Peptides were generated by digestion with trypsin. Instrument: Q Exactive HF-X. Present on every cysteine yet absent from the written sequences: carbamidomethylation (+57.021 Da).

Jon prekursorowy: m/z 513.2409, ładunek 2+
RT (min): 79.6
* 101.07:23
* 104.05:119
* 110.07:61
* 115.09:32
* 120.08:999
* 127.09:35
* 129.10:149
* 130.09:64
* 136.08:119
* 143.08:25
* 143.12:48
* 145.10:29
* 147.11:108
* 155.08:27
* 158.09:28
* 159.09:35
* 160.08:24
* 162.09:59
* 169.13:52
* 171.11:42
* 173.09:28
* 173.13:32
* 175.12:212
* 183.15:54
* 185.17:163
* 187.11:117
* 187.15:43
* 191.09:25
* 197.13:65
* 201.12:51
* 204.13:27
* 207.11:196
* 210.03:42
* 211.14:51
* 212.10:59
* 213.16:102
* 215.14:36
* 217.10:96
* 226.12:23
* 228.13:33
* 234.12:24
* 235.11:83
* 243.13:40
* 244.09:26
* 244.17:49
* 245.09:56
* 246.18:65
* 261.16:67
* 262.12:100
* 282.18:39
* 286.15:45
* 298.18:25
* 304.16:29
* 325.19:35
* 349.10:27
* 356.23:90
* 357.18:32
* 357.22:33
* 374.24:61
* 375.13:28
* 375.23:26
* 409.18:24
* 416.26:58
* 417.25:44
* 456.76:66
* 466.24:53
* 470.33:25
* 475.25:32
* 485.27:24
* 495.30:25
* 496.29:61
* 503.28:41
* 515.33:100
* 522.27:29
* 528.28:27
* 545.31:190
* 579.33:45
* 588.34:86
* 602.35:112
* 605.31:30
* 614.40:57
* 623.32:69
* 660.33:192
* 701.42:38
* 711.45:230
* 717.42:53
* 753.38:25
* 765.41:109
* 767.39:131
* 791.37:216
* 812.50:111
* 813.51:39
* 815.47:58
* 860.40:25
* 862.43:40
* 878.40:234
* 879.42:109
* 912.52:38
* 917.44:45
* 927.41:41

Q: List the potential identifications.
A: FSMDQLER (confidence 0.99)

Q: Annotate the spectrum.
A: 175.12 (y1+), 304.16 (y2+), 417.25 (y3+), 545.31 (y4+), 660.33 (y5+), 791.37 (y6+), 878.40 (y7+), 235.11 (b2+), 158.09 (y1-NH3+), 286.15 (y2-H2O+), 528.28 (y4-NH3+), 860.40 (y7-H2O+), 217.10 (b2-H2O+), 207.11 (a2+), 357.18 (internal DQL), 375.13 (internal MDQ), 101.07 (immonium Q), 104.05 (immonium M), 120.08 (immonium F)
Likely co-fragmented peptide: LVTPVVLQR, charge 2, m/z 512.83; its peaks: 213.16 (b2+), 416.26 (y3+), 515.33 (y4+), 614.40 (y5+), 711.45 (y6+), 812.50 (y7+)